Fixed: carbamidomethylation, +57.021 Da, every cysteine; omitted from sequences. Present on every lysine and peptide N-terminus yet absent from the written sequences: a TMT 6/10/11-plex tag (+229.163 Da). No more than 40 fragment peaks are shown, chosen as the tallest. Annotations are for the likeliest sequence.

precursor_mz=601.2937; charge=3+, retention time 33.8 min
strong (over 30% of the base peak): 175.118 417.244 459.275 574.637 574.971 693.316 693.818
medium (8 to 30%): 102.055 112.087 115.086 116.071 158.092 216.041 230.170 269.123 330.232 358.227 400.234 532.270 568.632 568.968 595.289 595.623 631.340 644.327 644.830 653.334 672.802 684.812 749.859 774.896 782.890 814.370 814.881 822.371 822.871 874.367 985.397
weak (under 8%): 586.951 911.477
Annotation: 175.12 -> y1 | 417.24 -> y3 | 532.27 -> y4 | 631.34 -> y5 | 874.37 -> y6 | 358.23 -> b1 | 459.28 -> b2 | 400.23 -> b5(2+) | 693.32 -> b9(2+) | 749.86 -> b10(2+) | 158.09 -> y1-17 | 985.40 -> y7-18 | 911.48 -> b6-17 | 330.23 -> a1 | 568.63 -> p-98(3+) | 595.29 -> p-18(3+) | 102.06 -> imm(E) | 112.09 -> imm(R-17) | 216.04 -> imm(Y(ph)) | 230.17 -> cleaved tag | 693.82 -> b9(2+) M+1
Candidates, best first:
1. QTPSREY[Phospho]VDLER (99%)
Error: -1.0 ppm
Explained intensity: 61%
Cleavages seen: 9 of 11
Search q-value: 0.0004
Species: Homo sapiens
Neutral mass: 1800.859 Da

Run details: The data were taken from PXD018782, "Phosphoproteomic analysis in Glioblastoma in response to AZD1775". The sample comes from Homo sapiens. Proteins were proteolysed with trypsin. Fragmentation = HCD.